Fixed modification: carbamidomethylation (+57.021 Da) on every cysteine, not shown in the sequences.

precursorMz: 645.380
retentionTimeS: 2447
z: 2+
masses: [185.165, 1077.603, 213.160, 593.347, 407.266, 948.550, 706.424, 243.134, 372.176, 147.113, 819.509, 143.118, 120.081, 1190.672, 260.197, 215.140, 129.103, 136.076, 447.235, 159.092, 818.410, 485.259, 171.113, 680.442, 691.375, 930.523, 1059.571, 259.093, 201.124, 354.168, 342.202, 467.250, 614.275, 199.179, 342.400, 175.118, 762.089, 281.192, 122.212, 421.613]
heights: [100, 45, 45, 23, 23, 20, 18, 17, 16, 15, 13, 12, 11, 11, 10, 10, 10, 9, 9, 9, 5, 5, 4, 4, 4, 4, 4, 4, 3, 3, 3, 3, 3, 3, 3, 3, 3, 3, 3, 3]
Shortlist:
- VLEELLWFIK | 0.99
Monoisotopic mass: 1288.7431 Da; Protein's organism: Homo sapiens; Precursor neutral mass: 1288.745 Da
Peak identities:
imm F	120.081
y1-H2O+	129.103
y1+	147.113
imm W	159.092
a2+	185.165
b2+	213.160
int(LE-CO)	215.140
int(LE)	243.134
int(EE)	259.093
y2+	260.197
b3+	342.202
int(LEE-H2O)	354.168
int(LEE)	372.176
y3+	407.266
int(LEEL)	485.259
y4+	593.347
y5+	706.424
y6+	819.509
y7+	948.550
y8-H2O+	1059.571
y8+	1077.603
y9+	1190.672

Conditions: Sample: Homo sapiens. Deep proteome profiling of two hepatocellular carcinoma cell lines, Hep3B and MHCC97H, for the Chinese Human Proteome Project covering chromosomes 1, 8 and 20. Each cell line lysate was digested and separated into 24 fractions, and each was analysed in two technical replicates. The sample: run type: fraction series; strain: Hep3B; material: cells; health: hepatocellular carcinoma; method: Q Exactive, data-dependent LC-MS/MS; fraction: fraction 21. Fragmentation was done with HCD.